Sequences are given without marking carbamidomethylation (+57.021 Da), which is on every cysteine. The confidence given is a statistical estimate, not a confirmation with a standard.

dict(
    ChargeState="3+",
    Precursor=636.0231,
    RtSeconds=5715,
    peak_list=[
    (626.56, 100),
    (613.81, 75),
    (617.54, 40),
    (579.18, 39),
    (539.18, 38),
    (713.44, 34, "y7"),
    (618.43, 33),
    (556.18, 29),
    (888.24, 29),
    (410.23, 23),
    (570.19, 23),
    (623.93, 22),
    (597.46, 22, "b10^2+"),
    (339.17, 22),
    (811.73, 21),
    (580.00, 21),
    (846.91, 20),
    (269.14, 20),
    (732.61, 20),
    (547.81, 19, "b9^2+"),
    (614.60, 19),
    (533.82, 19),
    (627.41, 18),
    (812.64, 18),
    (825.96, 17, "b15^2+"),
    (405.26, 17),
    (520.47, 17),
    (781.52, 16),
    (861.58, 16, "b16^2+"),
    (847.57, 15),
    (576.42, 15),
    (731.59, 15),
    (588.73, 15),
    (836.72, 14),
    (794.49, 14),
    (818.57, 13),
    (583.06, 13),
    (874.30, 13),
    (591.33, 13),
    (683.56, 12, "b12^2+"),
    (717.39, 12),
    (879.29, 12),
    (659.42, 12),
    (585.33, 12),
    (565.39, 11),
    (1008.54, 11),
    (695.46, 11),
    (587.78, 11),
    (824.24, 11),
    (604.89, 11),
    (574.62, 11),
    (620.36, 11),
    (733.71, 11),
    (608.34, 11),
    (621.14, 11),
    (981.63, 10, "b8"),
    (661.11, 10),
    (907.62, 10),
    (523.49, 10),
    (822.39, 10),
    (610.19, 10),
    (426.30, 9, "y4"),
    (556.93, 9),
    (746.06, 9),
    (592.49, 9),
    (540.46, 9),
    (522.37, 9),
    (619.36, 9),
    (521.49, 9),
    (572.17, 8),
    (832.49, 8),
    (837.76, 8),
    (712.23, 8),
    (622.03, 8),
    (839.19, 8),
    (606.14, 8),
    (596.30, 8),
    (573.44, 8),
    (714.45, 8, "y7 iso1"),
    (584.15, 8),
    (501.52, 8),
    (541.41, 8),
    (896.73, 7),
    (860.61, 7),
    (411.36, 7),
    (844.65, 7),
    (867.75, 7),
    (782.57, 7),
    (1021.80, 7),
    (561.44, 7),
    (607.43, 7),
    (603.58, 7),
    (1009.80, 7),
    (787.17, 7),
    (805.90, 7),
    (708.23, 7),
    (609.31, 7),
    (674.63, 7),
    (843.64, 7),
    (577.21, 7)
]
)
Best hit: FK(+8.01)NDQINILVATDVAAR(+10.01) (confidence 0.98)
Mods: a heavy SILAC label on K2 and a heavy SILAC label on R17
Chemical formula: C71[13C]12H138N18[15N]6O26
Cleavages seen: 7 of 16
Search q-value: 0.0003
From protein: DEAD-box ATP-dependent RNA helicase CshA (cshA, Q99SH6)
Species: Staphylococcus aureus
Order not shown by the fragments: F1-I8, A11-T12, V14-A15

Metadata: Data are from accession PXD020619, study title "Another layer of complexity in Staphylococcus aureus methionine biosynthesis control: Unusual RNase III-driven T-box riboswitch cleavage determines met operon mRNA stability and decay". Sampled organism(s): Staphylococcus aureus subsp. aureus str. Newman. Proteolysis: trypsin. Fragmentation | CID. The fragment scans are low resolution (about ±0.5 m/z).